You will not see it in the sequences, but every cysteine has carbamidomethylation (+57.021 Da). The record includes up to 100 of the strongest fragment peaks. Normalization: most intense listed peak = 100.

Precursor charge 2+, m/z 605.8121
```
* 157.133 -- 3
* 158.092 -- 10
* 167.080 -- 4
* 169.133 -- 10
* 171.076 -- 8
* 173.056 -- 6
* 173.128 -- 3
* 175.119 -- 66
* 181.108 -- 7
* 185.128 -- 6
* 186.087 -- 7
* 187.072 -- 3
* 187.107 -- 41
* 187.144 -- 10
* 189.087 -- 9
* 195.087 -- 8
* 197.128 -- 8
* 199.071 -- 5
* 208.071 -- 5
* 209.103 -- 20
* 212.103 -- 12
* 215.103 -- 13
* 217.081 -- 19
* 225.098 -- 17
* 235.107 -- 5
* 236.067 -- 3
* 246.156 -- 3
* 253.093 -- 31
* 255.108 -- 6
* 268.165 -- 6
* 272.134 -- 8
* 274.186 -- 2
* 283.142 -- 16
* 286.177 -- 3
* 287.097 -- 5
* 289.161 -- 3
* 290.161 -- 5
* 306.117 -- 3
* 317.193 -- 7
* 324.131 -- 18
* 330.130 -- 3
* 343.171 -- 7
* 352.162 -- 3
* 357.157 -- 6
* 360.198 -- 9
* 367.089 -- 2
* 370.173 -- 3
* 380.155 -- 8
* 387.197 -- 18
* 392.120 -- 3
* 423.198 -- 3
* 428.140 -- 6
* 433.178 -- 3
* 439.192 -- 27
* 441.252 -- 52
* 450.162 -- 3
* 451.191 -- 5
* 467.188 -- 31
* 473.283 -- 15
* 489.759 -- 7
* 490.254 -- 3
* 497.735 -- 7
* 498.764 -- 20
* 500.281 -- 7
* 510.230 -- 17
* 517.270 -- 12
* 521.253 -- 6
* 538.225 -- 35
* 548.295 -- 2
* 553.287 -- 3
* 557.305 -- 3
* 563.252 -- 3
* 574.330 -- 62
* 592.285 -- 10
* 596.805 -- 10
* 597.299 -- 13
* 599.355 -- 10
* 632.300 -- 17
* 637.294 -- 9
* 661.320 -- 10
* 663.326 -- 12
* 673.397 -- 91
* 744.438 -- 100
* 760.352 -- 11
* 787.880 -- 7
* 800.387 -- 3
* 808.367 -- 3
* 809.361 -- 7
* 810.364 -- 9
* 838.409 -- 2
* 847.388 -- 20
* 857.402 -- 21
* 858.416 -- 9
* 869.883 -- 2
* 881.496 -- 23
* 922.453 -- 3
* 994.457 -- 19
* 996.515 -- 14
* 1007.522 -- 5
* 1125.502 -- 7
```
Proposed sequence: DVDHAVTLANR
Chance of being right: 99%
Next best: none
Elemental formula: C50H83N17O18
Monoisotopic mass: 1209.6102 Da
Matched intensity: 65%
Bond coverage: 10 of 10
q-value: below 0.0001
Species: Ruegeria pomeroyi
Assignments: int(LA-CO) 157.13 | y(1)-NH3 158.09 | y(1) 175.12 | int(HA-CO) 181.11 | int(LA) 185.13 | int(AN) 186.09 | a(2) 187.11 | int(HA) 209.10 | b(2) 215.10 | int(DH-CO) 225.10 | int(DH) 253.09 | int(TLA-H2O) 268.17 | y(2)-NH3 272.13 | int(TLA) 286.18 | y(2) 289.16 | int(DHA) 324.13 | b(3) 330.13 | y(3)-NH3 343.17 | int(VDH) 352.16 | y(3) 360.20 | int(VDHA) 423.20 | a(4) 439.19 | y(8)²⁺ 441.25 | b(4) 467.19 | y(4) 473.28 | y(9)-H2O²⁺ 489.76 | y(9)-NH3²⁺ 490.25 | y(9)²⁺ 498.76 | a(5) 510.23 | b(5) 538.23 | y(10)²⁺ 548.30 | y(5)-NH3 557.31 | y(5) 574.33 | precursor-H2O²⁺ 596.81 | precursor-NH3²⁺ 597.30 | b(6) 637.29 | y(6) 673.40 | y(7) 744.44 | y(8) 881.50 | b(9) 922.45 | y(9) 996.52
Apparently also in the isolation window: DGNDAPNAGQCPVMHGHAAGTGMR, 4+, precursor 606.01. Ions: b(2) 173.06 | b(3) 287.10 | y(5) 521.25 | y(6) 592.29 | y(7) 663.33 | y(8) 800.39 | y(9) 857.40 | y(10) 994.46 | y(11) 1125.50

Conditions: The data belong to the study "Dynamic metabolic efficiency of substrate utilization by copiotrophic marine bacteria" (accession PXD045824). Species in the dataset: Alteromonas macleodii and Ruegeria pomeroyi DSS-3. The sample: strain: DSS-3; material: cells; medium: acetate. Digest: trypsin. The experiment used Orbitrap Fusion as its mass spectrometer.